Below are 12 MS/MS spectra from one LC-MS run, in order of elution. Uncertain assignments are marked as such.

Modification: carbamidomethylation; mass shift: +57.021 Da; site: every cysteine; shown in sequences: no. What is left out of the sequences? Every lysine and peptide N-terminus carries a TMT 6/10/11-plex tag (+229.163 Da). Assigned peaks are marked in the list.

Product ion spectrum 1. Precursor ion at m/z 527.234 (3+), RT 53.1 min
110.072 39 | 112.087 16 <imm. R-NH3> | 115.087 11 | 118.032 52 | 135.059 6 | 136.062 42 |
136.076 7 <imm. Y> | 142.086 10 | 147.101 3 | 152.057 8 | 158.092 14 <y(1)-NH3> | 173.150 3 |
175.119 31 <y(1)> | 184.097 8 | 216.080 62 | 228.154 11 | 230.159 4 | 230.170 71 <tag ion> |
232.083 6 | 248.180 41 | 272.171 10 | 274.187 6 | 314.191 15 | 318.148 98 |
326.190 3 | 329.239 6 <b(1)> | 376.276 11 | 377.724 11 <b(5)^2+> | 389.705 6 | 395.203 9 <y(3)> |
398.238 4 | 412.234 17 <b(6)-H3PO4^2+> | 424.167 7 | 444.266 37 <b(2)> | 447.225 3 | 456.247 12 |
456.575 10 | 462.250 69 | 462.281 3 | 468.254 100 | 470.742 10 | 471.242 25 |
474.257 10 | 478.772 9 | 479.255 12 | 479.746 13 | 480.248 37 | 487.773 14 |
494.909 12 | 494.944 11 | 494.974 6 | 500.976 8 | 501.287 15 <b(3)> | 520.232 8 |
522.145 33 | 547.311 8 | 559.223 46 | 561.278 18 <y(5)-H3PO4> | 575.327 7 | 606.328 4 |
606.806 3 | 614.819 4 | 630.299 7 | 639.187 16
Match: VDGPRS(ph)PS(ph)YGR [highly likely, 90%]
Organism: Mus musculus
Residues whose order the peaks leave open: P4-R5, S6-S8, Y9-G10

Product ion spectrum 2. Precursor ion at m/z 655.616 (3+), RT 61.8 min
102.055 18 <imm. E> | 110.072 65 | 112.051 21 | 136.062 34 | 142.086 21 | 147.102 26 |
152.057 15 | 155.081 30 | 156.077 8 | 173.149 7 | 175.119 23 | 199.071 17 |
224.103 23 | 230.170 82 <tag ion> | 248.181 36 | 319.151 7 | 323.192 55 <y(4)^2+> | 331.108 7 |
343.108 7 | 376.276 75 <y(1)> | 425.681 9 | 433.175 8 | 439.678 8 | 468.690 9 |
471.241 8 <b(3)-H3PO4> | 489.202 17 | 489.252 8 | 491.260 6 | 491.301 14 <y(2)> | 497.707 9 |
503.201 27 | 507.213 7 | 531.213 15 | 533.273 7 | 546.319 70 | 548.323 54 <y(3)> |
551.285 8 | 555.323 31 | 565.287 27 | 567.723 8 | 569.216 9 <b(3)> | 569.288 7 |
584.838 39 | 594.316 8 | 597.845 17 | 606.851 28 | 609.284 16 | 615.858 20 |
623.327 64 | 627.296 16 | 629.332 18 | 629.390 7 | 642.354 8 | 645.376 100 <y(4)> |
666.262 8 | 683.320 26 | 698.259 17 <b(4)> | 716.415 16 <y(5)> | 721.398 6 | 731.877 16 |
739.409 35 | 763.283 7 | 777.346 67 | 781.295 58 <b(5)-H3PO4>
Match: S(ph)GDET(ph)PGSEAPGDK [almost certain, 99%]
Residues whose order the peaks leave open: S1-D3, T5-E9

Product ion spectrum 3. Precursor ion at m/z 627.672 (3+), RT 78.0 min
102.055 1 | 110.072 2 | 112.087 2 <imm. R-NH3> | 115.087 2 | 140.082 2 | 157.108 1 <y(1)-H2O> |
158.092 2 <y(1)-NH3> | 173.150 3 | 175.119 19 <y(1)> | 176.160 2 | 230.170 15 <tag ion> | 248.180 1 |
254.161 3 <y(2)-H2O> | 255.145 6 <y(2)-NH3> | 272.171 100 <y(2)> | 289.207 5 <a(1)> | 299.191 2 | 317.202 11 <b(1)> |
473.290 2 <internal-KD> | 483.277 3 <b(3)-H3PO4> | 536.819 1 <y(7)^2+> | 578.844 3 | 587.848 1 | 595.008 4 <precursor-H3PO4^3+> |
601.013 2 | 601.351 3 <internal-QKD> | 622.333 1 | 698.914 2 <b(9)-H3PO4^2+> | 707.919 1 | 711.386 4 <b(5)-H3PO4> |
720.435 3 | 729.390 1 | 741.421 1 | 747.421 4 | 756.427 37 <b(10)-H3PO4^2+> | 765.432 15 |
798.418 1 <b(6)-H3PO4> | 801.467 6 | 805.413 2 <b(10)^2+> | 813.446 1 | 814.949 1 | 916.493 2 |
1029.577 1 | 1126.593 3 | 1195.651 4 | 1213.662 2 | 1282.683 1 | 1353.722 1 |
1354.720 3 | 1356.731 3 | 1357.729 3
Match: SPS(ph)IDSIQKDPR [more likely than not, 75%] / SPSIDS(ph)IQKDPR [less likely, 15%] / S(ph)PSIDSIQKDPR [less likely, 10%]
Too few site-determining ions to place the modification firmly.

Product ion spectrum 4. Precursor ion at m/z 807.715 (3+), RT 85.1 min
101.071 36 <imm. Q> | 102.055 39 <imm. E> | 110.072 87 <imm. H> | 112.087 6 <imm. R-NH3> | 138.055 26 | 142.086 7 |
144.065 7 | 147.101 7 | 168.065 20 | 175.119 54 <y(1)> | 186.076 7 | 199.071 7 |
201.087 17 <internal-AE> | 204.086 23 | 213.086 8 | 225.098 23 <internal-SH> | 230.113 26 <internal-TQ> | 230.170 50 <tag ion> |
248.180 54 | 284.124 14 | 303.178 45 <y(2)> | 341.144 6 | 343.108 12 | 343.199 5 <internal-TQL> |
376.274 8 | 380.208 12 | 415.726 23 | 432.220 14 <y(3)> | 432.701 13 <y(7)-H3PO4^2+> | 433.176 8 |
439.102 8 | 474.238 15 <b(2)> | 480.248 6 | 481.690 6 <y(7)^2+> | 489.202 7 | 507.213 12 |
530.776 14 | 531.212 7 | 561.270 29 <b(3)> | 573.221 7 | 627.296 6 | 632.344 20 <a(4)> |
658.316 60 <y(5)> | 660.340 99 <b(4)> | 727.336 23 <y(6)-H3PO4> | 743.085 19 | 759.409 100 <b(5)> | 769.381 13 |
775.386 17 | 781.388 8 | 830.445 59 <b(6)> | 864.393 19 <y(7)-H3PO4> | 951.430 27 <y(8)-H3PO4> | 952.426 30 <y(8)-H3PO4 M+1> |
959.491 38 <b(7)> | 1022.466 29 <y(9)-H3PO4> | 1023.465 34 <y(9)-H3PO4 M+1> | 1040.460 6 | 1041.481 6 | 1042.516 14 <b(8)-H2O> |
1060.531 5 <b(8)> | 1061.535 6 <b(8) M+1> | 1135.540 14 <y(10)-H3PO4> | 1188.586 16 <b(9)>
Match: EDSVVAETQLASHS(ph)PEEQR [almost certain, 99%]
Organism: Mus musculus
Residues whose order the peaks leave open: E1-D2, L10-S12, H13-S14, P15-E16

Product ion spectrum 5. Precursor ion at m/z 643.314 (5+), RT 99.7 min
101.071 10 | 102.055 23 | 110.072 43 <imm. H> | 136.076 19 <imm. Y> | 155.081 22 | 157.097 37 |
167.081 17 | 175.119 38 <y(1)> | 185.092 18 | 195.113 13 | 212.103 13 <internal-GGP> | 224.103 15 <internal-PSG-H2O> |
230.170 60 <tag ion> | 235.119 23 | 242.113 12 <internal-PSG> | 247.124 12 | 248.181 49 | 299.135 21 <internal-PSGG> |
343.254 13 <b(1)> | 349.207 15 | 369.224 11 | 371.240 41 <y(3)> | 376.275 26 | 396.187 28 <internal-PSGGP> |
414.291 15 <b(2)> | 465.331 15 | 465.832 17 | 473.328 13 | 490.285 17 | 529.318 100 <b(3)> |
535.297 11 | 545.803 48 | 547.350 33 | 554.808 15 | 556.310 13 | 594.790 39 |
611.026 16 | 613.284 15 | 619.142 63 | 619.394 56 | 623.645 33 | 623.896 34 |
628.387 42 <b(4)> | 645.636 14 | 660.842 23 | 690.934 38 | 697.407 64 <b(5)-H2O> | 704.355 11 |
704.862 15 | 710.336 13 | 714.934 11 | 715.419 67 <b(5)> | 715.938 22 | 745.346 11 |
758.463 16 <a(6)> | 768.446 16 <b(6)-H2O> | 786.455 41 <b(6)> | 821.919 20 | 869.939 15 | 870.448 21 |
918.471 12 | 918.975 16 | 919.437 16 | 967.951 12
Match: LADVSAPSGGPPPPHS(ph)PYSGPPSRGS(ph)PVR [less likely, 20%] / LADVSAPS(ph)GGPPPPHS(ph)PYSGPPSRGSPVR [less likely, 15%] / LADVSAPSGGPPPPHS(ph)PYS(ph)GPPSRGSPVR [less likely, 10%] / LADVSAPSGGPPPPHS(ph)PYSGPPS(ph)RGSPVR [less likely, 10%] / none of these [about even, 45%]
Too few site-determining ions to place the modification firmly.

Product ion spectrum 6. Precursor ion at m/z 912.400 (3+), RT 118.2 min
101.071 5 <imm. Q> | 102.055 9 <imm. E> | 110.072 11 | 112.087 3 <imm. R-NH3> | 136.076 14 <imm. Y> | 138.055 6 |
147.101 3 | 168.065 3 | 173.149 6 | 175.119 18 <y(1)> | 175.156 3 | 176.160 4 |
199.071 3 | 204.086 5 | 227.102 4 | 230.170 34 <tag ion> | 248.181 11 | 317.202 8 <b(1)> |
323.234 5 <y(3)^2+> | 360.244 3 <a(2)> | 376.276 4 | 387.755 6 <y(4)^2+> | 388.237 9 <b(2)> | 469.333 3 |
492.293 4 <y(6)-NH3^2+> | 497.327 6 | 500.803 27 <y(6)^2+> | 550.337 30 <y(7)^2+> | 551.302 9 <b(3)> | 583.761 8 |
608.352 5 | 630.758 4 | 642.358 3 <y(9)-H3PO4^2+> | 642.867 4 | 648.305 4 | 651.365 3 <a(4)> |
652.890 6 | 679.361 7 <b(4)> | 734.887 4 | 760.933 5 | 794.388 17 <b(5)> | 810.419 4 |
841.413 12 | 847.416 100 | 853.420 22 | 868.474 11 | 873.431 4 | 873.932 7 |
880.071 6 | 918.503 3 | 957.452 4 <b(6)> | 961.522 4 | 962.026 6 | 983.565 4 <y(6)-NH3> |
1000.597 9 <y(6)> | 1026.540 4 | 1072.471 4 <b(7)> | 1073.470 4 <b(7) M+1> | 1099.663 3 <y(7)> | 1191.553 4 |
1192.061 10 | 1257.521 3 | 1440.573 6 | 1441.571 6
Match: SAYQDYDS(ph)DS(ph)DVPEELKR [almost certain, 98%]
Organism: Mus musculus
Residues whose order the peaks leave open: S8-D11, P13-E14, L16-K17

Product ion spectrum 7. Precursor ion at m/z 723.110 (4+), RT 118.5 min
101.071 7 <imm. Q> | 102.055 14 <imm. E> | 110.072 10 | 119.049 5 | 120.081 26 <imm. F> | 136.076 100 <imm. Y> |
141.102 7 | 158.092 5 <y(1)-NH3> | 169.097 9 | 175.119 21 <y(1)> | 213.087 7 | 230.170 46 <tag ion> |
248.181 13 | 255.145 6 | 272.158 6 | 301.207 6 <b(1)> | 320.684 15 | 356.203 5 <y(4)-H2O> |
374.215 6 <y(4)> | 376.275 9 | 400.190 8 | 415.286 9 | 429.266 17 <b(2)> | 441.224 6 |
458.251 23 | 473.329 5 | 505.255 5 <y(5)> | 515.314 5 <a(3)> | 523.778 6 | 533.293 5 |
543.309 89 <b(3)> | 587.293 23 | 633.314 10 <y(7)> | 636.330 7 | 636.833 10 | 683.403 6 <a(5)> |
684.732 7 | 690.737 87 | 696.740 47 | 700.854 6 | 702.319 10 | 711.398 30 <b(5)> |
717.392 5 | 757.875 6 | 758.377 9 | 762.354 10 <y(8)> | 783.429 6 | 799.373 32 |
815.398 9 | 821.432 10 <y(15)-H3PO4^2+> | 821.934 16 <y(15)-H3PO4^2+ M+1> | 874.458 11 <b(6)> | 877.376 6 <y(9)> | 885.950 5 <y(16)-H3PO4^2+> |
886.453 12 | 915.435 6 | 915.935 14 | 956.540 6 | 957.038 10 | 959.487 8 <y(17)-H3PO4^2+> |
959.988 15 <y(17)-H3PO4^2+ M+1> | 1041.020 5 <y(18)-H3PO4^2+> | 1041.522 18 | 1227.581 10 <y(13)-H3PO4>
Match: AQNPAYFEGKPAS(ph)LDEGAMAGAR [almost certain, 99%]
Organism: Mus musculus
Residues whose order the peaks leave open: P4-A5, F7-L14, G17-A18, A20-A22

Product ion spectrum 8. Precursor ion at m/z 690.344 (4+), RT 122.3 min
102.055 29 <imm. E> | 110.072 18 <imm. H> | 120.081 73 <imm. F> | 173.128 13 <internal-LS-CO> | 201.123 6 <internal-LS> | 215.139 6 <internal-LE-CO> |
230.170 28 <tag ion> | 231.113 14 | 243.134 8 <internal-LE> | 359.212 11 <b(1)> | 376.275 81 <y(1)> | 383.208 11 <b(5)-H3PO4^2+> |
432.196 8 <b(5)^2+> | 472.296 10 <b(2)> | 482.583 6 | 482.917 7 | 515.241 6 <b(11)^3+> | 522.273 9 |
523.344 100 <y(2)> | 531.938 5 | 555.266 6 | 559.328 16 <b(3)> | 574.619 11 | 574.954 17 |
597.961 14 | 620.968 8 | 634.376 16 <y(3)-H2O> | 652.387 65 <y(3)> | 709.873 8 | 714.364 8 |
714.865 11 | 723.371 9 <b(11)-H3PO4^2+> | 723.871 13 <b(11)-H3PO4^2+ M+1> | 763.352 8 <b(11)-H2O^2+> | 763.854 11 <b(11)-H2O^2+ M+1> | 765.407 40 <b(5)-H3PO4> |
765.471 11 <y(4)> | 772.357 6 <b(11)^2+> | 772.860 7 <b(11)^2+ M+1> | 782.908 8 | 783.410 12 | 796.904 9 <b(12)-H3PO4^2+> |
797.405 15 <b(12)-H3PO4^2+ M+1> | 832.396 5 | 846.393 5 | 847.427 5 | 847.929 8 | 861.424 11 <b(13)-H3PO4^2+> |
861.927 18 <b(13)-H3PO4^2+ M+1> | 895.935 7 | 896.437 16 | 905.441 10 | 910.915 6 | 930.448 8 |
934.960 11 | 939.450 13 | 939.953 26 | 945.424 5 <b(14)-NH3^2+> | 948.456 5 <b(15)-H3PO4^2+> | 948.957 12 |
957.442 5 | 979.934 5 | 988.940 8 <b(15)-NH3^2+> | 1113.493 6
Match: ELSHS(ph)PPRENSFESSLEFK [highly likely, 95%]
Organism: Mus musculus
Residues whose order the peaks leave open: H4-S5, P6-S11, F12-S15

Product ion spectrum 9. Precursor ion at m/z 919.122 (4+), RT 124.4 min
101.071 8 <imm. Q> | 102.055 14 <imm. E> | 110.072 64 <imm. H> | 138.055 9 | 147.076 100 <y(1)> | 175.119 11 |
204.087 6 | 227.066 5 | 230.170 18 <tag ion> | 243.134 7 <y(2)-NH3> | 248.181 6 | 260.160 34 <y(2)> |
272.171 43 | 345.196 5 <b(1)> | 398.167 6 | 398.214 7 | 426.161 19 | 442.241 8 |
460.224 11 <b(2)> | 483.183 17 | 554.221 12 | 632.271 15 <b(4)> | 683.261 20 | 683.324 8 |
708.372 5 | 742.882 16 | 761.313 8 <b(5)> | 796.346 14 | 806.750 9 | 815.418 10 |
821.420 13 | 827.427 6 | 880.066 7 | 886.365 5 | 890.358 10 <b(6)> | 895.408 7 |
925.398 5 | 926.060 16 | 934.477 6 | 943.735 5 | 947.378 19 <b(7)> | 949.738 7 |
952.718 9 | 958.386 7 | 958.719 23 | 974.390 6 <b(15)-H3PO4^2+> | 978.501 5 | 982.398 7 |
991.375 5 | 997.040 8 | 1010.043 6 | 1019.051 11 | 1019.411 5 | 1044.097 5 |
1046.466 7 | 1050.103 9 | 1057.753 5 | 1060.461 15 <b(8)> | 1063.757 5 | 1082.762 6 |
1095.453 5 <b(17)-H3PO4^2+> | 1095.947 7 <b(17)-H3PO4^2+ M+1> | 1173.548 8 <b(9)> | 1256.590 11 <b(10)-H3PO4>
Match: DDGDEEGLLT(ph)HS(ph)EEELEHSQDTDAEDGALQ [highly likely, 90%]
Organism: Mus musculus
Residues whose order the peaks leave open: G3-D4, T10-A28

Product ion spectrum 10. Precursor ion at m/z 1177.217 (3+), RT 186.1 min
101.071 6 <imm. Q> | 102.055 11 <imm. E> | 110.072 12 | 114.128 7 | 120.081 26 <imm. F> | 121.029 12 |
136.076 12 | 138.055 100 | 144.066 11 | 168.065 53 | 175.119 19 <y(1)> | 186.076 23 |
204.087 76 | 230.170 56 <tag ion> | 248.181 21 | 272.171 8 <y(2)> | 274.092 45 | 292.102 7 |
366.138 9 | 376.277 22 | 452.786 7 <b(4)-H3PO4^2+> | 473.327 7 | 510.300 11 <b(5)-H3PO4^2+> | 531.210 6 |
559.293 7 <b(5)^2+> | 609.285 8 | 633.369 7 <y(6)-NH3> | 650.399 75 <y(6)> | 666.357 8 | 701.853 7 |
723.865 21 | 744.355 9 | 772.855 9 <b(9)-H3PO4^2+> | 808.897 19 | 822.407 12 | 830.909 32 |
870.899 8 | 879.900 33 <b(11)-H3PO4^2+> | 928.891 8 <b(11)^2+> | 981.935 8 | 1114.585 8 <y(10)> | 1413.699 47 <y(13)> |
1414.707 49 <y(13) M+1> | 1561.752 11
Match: KTS(ph)FDQDS(ph)DVDIFPSDFTSEPPALPR [about even, 55%] / KT(ph)SFDQDS(ph)DVDIFPSDFTSEPPALPR [less likely, 35%]
Too few site-determining ions to place the modification firmly.
Organism: Mus musculus

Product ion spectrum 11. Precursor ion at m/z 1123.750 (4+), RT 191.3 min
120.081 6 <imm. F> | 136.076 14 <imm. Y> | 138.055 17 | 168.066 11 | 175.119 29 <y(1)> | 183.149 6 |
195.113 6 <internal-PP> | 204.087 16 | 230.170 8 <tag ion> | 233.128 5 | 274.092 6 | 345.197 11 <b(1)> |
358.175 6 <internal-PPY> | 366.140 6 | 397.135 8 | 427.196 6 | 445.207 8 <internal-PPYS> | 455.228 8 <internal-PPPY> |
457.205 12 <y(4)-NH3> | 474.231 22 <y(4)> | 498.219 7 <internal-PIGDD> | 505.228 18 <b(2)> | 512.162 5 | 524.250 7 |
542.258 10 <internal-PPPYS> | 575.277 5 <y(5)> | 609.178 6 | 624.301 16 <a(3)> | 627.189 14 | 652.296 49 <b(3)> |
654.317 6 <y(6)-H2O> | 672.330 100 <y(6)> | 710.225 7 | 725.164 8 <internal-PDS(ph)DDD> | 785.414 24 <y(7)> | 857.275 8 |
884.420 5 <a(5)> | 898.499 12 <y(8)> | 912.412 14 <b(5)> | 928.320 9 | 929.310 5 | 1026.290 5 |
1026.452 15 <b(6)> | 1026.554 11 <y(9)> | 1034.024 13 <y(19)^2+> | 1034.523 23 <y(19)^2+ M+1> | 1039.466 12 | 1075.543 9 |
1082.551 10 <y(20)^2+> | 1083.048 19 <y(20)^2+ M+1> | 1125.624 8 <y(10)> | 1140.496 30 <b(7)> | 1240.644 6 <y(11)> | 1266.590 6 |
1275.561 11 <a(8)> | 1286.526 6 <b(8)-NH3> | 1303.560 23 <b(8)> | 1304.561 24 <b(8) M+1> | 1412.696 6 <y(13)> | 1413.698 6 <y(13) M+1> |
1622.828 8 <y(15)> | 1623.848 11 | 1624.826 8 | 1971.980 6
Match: DCFPYNNYPDS(ph)DDDTEAPPPYSPIGDDVQLLPTPSDR [about even, 60%] / DCFPYNNYPDSDDDT(ph)EAPPPYSPIGDDVQLLPTPSDR [less likely, 35%]
Too few site-determining ions to place the modification firmly.
Organism: Mus musculus

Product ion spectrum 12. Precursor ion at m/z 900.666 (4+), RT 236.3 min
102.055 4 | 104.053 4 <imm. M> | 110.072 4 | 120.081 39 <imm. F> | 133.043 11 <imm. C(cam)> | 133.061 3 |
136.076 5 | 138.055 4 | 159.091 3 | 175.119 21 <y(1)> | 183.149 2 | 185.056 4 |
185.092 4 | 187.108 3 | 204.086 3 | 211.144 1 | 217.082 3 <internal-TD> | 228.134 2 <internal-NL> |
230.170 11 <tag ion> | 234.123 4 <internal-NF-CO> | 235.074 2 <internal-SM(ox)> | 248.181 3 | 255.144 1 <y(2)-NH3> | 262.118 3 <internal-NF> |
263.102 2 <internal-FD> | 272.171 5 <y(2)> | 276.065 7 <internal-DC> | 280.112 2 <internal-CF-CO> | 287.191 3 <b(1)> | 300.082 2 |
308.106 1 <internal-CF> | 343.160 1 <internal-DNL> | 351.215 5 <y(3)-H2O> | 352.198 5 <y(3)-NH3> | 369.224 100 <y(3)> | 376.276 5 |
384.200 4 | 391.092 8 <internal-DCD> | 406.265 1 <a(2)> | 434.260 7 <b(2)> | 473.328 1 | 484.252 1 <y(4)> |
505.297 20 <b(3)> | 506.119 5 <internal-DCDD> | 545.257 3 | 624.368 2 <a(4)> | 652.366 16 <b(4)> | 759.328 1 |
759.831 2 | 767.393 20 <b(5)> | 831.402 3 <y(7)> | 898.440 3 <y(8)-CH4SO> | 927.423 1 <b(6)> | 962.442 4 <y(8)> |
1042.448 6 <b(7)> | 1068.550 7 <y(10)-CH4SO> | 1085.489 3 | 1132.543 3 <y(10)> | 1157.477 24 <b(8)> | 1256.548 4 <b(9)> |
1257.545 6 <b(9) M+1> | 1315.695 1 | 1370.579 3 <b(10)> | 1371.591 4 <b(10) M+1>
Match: GFAFDCDDVNFTTDNLCFVGLMSM(ox)IDPPR [highly likely, 95%]
Organism: Mus musculus
Residues whose order the peaks leave open: F11-V19, G20-L21, S23-I25

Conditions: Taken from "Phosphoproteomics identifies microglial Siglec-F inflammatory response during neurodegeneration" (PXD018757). Material from Mus musculus was analysed. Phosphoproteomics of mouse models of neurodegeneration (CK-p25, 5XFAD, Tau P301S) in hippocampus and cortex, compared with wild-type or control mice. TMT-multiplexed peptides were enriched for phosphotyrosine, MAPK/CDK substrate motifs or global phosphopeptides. Recorded for this sample: method: TMT labelled, phosphopeptide enrichment, LC-MS/MS. The digest was prepared with trypsin. Peptides were fragmented with HCD.